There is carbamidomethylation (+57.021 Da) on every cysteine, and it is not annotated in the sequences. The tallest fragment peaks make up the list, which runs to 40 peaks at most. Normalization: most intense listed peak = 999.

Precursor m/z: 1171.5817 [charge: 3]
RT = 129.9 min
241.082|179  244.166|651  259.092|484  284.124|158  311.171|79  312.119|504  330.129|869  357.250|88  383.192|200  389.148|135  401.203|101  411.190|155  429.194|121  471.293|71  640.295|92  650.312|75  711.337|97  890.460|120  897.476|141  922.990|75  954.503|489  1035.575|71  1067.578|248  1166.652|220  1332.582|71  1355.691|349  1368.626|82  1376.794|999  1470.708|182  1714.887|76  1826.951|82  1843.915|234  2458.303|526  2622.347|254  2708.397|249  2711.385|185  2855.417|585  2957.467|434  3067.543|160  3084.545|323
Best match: EEAVQTFSYLCDLIESNHPIVLGPNNTNLPK (almost certain)
Modifications: only the fixed ones; Chemical formula: C155H242N40O51S; Monoisotopic mass: 3511.7293 Da; Precursor error: -1.7 ppm; Share of listed intensity explained: 74%; Bond coverage: 15 of 30; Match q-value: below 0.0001; Source protein: Importin 5 (Ipo5, A0ABK0LAL4); Protein positions: 1152-1182; Organism: Rattus norvegicus; Neutral mass: 3511.723 Da; Residues the ladder does not order: Q5-T6, S8-Y9, L10-D12, L13-H18, P19-I20, P24-T27, P30-K31
Assigned peaks: y2 244.166, y3 357.250, y4 471.293, y8 897.476, y9 954.503, y10 1067.578, y11 1166.652, y13 1376.794, y19++ 1035.575, y22 2458.303, y24 2708.397, y25 2855.417, y27 3084.545, b2 259.092, b3 330.129, b4 429.194, y17-NH3 1826.951, y27-NH3 3067.543, b2-H2O 241.082, b3-H2O 312.119, b4-H2O 411.190, b6-H2O 640.295, a4 401.203, LCD internal 389.148

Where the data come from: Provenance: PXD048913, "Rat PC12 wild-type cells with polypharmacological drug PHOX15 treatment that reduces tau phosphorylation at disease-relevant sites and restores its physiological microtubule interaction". The biological material was derived from Rattus norvegicus. Digestion: trypsin. Data were collected on Q Exactive.